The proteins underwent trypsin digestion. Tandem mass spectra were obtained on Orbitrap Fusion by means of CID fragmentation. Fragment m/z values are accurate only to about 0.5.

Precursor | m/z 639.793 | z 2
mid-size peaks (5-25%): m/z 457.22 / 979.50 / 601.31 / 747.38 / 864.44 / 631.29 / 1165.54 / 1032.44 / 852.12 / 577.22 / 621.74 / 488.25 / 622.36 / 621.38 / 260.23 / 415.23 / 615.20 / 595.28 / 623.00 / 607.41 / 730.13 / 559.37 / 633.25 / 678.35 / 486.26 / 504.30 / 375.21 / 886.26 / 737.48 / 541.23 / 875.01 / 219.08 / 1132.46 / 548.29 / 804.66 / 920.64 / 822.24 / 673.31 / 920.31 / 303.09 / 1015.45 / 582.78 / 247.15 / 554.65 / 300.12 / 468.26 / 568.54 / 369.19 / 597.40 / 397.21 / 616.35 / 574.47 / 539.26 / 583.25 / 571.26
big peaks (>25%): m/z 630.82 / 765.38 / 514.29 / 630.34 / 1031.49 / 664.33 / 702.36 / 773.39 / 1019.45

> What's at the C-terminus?
Lysine, written K.

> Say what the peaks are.
260.23: y(2); 300.12: b(3); 375.21: y(3); 397.21: b(4)-H2O; 415.23: b(4); 486.26: y(4)-H2O or a(5); 504.30: y(4); 514.29: b(5); 583.25: y(10)^2; 597.40: b(6)-H2O; 615.20: b(6); 630.82: parent-H2O^2; 664.33: y(5); 747.38: y(6)-H2O or a(7); 765.38: y(6); 864.44: y(7); 979.50: y(8); 1019.45: b(9); 1132.46: b(10); 1165.54: y(10)

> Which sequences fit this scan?
IGEDVTC[Carbamidomethyl]EDLK - 99%

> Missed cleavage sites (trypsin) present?
There are none.

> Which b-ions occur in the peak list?
b3, b4, b5, b6, b9 and b10.

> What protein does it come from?
CUB domain-containing protein (AB1Y20_003792, A0AB34J7A8), residues 1321 to 1331.